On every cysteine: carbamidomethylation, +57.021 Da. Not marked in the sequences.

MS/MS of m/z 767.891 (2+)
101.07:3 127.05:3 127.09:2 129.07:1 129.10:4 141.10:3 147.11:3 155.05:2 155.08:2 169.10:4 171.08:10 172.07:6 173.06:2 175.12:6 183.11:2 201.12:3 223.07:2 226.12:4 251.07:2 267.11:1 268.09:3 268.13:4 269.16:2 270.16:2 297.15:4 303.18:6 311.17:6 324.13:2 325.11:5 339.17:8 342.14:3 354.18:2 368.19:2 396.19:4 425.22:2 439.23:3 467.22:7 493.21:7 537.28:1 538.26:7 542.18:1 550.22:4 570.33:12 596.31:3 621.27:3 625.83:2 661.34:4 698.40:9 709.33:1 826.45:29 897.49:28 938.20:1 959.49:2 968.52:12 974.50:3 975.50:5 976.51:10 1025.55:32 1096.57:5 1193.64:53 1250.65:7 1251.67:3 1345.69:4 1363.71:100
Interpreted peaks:
- y1, 175.12
- y3, 303.18
- y6, 570.33
- y7, 698.40
- y9, 826.45
- y10, 897.49
- y11, 968.52
- y12, 1025.55
- y13, 1096.57
- y14, 1193.64
- y15, 1250.65
- y15++, 625.83
- y16, 1363.71
- b2, 172.07
- b4, 342.14
- b9, 709.33
- b2-NH3, 155.05
- b3-H2O, 267.11
- b3-NH3, 268.09
- b4-H2O, 324.13
- b4-NH3, 325.11
- b6-NH3, 493.21
- b7-NH3, 550.22
- b8-NH3, 621.27
- internal GP-CO, 127.09
- internal AG, 129.07
- internal PA-CO, 141.10
- internal GP, 155.08
- internal PA, 169.10
- internal P[Oxidation]G, 171.08
- internal GPA, 226.12
- internal P[Oxidation]GP, 268.13
- internal PAGA, 297.15
- internal P[Oxidation]GPA, 339.17
- internal AQGP, 354.18
- internal PAGAA, 368.19
- internal P[Oxidation]GPAG, 396.19
- internal PAGAAG, 425.22
- internal P[Oxidation]GPAGA, 467.22
- imm. Q, 101.07
Call: GNP[Oxidation]GPAGAAGAQGPIGAR [0.90]
Modifications: oxidation on P3
Molecular formula: C63H103N23O22
Monoisotopic mass: 1533.7648 Da
Intensity explained: 83%
Bond coverage: 12 of 17
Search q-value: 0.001

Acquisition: The sample material stems from Danio rerio. The study tests how loss of Opa1, the gene behind autosomal optic atrophy, affects mitochondrial proteins in vivo, using zebrafish opa1 crispant larvae. Heads of opa1 crispant and buffer-injected control larvae at about 123 hours post fertilisation were compared by label-free proteomics. Recorded for this sample: material: larval heads. Digestion of the proteins employed trypsin. The experiment used Q Exactive as its mass spectrometer. Fragment peaks have been charge-reduced to 1+ wherever their charge could be determined.